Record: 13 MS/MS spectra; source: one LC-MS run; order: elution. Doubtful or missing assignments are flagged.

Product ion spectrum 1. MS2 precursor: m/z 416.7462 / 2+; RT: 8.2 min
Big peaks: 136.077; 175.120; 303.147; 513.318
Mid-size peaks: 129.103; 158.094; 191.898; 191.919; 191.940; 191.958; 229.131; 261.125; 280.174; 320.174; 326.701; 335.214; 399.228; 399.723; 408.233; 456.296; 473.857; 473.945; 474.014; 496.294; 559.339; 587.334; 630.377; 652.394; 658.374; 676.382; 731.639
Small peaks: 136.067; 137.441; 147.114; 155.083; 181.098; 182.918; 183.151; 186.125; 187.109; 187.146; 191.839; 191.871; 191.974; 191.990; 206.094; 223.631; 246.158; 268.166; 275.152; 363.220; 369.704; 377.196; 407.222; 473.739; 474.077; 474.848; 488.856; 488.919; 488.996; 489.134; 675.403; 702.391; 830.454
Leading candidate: not identified

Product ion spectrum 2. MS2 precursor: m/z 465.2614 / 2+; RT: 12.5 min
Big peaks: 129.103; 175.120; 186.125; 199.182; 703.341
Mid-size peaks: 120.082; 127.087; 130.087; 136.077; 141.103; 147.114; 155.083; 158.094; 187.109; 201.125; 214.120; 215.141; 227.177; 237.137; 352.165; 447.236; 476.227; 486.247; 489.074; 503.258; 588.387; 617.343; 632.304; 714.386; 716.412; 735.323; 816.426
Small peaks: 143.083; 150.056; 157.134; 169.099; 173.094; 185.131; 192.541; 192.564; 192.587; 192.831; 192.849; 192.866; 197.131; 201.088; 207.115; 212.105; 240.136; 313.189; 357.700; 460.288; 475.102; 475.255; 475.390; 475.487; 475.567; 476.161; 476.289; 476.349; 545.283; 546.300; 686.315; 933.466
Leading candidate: LLAEAQER
Conf.: confident, 99%
Other possibilities: none
PTMs: none | Elemental formula: C39H68N12O14 | Explained intensity: 42% | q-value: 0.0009
Fragment matches: y1 (175.120); y4 (503.258); y5 (632.304); y6 (703.341); y7 (816.426); b2 (227.177); y1-NH3 (158.094); y6-NH3 (686.315); a2 (199.182); internal-LA-CO (157.134); internal-AE-CO (173.094); internal-LA (185.131); internal-AE (201.088)

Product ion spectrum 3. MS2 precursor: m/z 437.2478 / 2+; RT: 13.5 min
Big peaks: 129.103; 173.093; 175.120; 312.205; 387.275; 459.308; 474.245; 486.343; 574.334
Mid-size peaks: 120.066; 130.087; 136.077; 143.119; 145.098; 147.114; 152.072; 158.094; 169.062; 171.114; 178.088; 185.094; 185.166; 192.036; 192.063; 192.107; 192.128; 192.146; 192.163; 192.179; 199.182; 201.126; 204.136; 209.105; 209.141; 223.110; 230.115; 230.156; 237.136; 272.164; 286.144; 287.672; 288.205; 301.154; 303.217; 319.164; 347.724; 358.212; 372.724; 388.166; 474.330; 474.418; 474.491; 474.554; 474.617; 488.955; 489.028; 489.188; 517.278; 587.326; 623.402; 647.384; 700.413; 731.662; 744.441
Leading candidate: [+42.0106]-SGLDGVKR
Conf.: confident, 99%
Other possibilities: none
PTMs: acetylation on the N-terminus | Elemental formula: C36H64N12O13 | Explained intensity: 31% | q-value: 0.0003
Fragment matches: y1 (175.120); y2 (303.217); y4 (459.308); y4++ (230.156); y5 (574.334); y5++ (287.672); y7 (744.441); y7++ (372.724); y1-NH3 (158.094); b2-H2O (169.062); a3 (272.164); internal-GLD (286.144)

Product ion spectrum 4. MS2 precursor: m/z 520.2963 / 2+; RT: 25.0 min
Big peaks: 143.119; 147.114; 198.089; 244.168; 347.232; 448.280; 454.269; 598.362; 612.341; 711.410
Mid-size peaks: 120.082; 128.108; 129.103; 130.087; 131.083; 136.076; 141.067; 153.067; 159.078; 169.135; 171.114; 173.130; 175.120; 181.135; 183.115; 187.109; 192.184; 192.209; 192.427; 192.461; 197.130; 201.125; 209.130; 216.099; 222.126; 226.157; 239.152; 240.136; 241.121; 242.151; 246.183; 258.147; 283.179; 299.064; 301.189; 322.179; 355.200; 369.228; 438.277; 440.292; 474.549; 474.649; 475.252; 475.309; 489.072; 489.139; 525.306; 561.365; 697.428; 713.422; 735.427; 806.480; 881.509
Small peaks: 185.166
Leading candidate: KEPKEPSPK
Conf.: leaning, 80%
Other possibilities: none
Fragment matches: y1 (147.114); y2 (244.168); b2 (258.147); b3 (355.200); b4++ (242.151); b5 (612.341); y1-H2O (129.103); y1-NH3 (130.087); y2-H2O (226.157); b2-H2O (240.136); b2-NH3 (241.121)

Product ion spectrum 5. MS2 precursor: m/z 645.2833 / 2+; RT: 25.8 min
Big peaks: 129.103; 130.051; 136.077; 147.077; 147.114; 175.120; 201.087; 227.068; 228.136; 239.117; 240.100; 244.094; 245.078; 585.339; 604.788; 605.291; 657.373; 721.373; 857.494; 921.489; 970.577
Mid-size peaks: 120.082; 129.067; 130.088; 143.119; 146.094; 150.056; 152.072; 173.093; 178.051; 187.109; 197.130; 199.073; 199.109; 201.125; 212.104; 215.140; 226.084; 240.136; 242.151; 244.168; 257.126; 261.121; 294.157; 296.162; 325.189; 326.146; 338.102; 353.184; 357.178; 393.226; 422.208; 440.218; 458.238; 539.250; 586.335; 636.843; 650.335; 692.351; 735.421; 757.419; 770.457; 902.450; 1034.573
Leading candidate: EALQDVEDENQ
Conf.: tentative, 45%
Other possibilities: none
Fragment matches: y1 (147.077); y2 (261.121); b2 (201.087); y1-H2O (129.067); y1-NH3 (130.051); y2-NH3 (244.094); b3-H2O (296.162); b5-H2O (539.250); a2 (173.093)

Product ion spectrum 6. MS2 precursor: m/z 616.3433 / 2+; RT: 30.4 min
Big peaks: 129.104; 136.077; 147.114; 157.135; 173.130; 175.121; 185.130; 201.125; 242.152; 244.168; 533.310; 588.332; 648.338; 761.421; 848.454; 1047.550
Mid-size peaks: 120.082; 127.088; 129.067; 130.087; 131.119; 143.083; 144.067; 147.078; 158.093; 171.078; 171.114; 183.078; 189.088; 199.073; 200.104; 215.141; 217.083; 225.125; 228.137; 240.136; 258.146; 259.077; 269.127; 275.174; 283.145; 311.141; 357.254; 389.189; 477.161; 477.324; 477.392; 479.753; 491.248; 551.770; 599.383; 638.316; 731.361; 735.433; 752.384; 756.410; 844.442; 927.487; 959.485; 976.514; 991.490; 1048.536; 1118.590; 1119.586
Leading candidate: LAAQSLDTSGLR
Conf.: confident, 99%
Other possibilities: none
PTMs: none | Elemental formula: C51H90N16O19 | Explained intensity: 36% | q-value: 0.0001
Fragment matches: y1 (175.121); y5 (533.310); y6 (648.338); y7 (761.421); y8 (848.454); y9 (976.514); y10 (1047.550); y11 (1118.590); b2 (185.130); y1-NH3 (158.093); y9-NH3 (959.485); y9-H2O++ (479.753); a2 (157.135); internal-SGL-H2O (240.136); internal-SGL (258.146); y11 iso1 (1119.586)

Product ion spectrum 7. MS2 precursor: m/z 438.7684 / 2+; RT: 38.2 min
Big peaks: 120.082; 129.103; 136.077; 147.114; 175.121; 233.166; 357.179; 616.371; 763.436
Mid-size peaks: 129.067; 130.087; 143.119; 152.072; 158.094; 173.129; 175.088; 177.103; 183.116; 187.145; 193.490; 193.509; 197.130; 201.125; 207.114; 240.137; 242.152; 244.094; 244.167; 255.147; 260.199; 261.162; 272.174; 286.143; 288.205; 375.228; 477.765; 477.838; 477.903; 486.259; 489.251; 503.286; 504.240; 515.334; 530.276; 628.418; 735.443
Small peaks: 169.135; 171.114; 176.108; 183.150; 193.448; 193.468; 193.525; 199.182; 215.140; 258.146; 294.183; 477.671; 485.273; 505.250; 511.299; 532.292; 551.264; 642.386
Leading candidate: IFLQDIK
Conf.: confident, 98%
Other possibilities: none
PTMs: none | Elemental formula: C42H69N9O11 | Explained intensity: 54% | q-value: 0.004
Fragment matches: y1 (147.114); y2 (260.199); y3 (375.228); y4 (503.286); y5 (616.371); y6 (763.436); b2 (261.162); y1-H2O (129.103); y1-NH3 (130.087); y4-H2O (485.273); y4-NH3 (486.259); a2 (233.166); internal-LQ (242.152); internal-QD (244.094); internal-LQD (357.179); imm. F (120.082)

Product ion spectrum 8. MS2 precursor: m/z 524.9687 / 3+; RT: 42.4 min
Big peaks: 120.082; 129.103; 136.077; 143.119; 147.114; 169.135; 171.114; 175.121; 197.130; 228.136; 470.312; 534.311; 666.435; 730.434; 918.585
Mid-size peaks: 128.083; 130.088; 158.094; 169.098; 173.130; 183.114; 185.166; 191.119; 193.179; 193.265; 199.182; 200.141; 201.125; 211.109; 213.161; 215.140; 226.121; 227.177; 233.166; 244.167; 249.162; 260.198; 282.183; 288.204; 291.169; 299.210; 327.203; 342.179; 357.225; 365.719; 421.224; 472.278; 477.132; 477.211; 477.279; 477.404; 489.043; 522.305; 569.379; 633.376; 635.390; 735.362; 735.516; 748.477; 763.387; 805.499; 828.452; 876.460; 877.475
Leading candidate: LNVQVTSTPVIVM[+15.9949]R
Conf.: confident, 99%
Other possibilities: none
PTMs: oxidation on M13 | Elemental formula: C68H121N19O21S | Explained intensity: 35% | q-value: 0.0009
Fragment matches: y1 (175.121); y3 (421.224); y4 (534.311); y5 (633.376); y6 (730.434); y6++ (365.719); b2 (228.136); b3 (327.203); y1-NH3 (158.094); y3-CH4SO (357.225); y4-CH4SO (470.312); y5-CH4SO (569.379); y6-CH4SO (666.435); b2-NH3 (211.109); a2 (200.141); a3 (299.210); internal-NVQ (342.179)

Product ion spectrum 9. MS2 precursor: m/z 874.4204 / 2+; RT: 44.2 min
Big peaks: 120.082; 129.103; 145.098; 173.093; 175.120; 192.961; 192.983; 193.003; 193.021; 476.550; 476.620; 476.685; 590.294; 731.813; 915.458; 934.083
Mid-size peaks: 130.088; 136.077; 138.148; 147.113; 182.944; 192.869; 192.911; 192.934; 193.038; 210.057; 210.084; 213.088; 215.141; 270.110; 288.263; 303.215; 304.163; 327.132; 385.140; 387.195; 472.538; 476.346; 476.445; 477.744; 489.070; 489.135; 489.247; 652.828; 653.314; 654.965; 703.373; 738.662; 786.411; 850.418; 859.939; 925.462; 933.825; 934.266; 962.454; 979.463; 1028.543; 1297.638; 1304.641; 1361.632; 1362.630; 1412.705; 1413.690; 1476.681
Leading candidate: TAVDGPDLEM[+15.9949]LTGQER
Conf.: confident, 99%
Other possibilities: none
PTMs: oxidation on M10 | Elemental formula: C71H118N20O29S | Explained intensity: 35% | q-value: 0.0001
Fragment matches: y1 (175.120); y2 (304.163); y4 (489.247); y5 (590.294); y6 (703.373); y7 (850.418); y8 (979.463); y11 (1304.641); y12 (1361.632); y13 (1476.681); b2 (173.093); b4 (387.195); y8-CH4SO (915.458); y9-CH4SO (1028.543); a2 (145.098); internal-DGP (270.110); internal-DGPD (385.140); y12 iso1 (1362.630)

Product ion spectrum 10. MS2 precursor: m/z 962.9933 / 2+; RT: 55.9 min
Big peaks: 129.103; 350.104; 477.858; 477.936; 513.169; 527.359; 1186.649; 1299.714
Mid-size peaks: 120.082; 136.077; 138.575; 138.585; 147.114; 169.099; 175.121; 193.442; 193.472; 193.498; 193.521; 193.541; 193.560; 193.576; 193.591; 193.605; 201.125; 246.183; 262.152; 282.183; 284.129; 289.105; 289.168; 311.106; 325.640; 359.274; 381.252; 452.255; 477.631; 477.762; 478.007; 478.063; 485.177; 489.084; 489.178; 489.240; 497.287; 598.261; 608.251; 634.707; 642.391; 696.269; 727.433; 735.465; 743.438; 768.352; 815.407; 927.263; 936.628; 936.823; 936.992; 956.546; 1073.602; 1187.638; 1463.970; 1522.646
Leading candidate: SDM[+15.9949]YILNESLTDPAIVK
Conf.: confident, 99%
Other possibilities: none
PTMs: oxidation on M3 | Elemental formula: C84H137N19O30S | Explained intensity: 40% | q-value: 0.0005
Fragment matches: y1 (147.114); y2 (246.183); y3 (359.274); y5 (527.359); y6 (642.391); y7 (743.438); y11 (1186.649); y12 (1299.714); b3 (350.104); b4 (513.169); y1-H2O (129.103); b5-H2O (608.251); a4 (485.177); internal-PAI (282.183); internal-PAIV (381.252); imm. Y (136.077)

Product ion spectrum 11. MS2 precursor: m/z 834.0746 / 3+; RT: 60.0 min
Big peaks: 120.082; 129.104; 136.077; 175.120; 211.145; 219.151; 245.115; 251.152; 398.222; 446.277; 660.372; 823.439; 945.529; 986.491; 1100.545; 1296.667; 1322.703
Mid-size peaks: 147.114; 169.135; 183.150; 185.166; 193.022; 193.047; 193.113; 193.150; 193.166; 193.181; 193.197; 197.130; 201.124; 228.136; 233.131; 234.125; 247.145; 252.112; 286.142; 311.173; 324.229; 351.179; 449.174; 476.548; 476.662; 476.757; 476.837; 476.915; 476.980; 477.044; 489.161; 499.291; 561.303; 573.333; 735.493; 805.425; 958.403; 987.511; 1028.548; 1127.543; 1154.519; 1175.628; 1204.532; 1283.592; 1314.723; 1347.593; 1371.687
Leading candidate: none found

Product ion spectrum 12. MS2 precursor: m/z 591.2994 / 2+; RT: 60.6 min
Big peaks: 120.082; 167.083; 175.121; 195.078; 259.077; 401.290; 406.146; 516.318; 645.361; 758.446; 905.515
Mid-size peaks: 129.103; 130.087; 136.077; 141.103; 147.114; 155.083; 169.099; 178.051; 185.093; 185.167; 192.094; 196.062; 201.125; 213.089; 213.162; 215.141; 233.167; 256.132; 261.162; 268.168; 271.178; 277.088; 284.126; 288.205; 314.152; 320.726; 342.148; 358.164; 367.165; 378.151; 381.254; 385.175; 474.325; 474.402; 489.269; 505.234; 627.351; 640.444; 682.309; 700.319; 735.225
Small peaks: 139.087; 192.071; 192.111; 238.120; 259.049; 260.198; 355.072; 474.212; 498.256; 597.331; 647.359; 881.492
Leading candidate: EM[+15.9949]FLEDILR
Conf.: confident, 99%
Other possibilities: none
PTMs: oxidation on M2 | Elemental formula: C52H84N12O17S | Explained intensity: 59% | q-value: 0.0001
Fragment matches: y1 (175.121); y2 (288.205); y3 (401.290); y4 (516.318); y5 (645.361); y6 (758.446); y7 (905.515); b2 (277.088); y2-NH3 (271.178); y5-H2O (627.351); b2-CH4SO (213.089); b2-H2O (259.077); b3-H2O (406.146); internal-FL-CO (233.167); internal-FL (261.162); internal-LED (358.164); internal-FLED (505.234); imm. F (120.082)

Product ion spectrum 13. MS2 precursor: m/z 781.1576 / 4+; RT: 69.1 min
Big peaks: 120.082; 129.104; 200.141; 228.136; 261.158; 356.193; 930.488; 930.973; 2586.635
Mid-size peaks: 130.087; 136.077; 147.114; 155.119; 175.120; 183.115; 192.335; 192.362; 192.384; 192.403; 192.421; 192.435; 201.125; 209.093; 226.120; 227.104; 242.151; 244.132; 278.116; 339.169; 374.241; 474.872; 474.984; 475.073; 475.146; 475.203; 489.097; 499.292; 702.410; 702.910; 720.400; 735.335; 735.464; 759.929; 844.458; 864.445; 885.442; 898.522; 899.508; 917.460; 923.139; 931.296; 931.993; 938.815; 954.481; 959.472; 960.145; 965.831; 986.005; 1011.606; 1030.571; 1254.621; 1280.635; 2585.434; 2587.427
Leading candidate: NLQLFM[+15.9949]ENKQPEDDLFDRLNTGILNK
Conf.: fairly confident, 90%
Other possibilities: none
PTMs: oxidation on M6 | Elemental formula: C136H217N37O45S | Explained intensity: 51% | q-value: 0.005
Fragment matches: y1 (147.114); y2 (261.158); y3 (374.241); y12++ (702.410); y13++ (759.929); y16++ (930.488); b2 (228.136); b3 (356.193); b24+++ (954.481); y1-H2O (129.104); y1-NH3 (130.087); y2-NH3 (244.132); y9-NH3 (1011.606); y17-NH3++ (986.005); b3-NH3 (339.169); a2 (200.141); internal-PE-H2O (209.093); internal-QP (226.120); internal-PE (227.104); internal-LQ (242.151); imm. F (120.082); y12++ iso1 (702.910)

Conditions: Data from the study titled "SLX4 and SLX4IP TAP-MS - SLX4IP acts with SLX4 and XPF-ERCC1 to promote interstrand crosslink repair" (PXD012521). Sampled organism(s): Homo sapiens. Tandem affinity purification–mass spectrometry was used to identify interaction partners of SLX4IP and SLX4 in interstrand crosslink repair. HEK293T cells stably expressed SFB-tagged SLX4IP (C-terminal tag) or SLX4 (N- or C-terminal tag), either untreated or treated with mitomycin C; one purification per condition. Sample details: strain: HEK293T; material: cells; genotype: stable expression of C-terminal SFB-tagged SLX4IP; treatment: untreated; extract: tandem affinity purification (streptavidin and S-protein beads). Proteins were cut into peptides with trypsin. How were the spectra acquired? On Q Exactive, using HCD.